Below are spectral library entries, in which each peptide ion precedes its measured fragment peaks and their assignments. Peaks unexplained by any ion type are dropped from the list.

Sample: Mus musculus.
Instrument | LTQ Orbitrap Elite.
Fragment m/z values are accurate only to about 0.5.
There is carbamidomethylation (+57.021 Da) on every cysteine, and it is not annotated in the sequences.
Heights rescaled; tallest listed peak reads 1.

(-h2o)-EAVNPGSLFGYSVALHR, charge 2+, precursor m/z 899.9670
496.3[0.16] = y4+
550.5[0.11] = b6+
619.4[0.13] = b7-H2O+
682.5[0.28] = y6+
683.6[0.09] = y6+ isotope
702.7[1.00] = y13++
732.5[0.11] = b8-H2O+
750.4[0.10] = b8+
844.6[0.10] = y16++
845.6[0.16] = y7+
879.5[0.35] = b9-H2O+
1049.7[0.47] = y9+
1050.6[0.33] = y9+ isotope
1162.8[0.14] = y10+
1163.8[0.11] = y10+ isotope
1249.8[0.10] = y11+
1306.9[0.10] = y12+
1403.9[0.15] = y13+
1404.8[0.13] = y13+ isotope
Posterior probability: 99%

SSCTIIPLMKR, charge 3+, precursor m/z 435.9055
147.1[0.05] = a2+
175.0[0.19] = y1+ or b2+
322.6[0.35] = y5++
335.0[0.13] = b3+
378.0[0.49] = y9+++
379.3[0.18] = y6++
417.2[0.29] = y3-NH3+
430.1[0.26] = precursor-H2O+++
486.3[0.66] = y8++
547.5[0.05] = y4+
566.5[1.00] = y9++ or b10++
610.0[0.05] = y10++
Posterior probability: 99%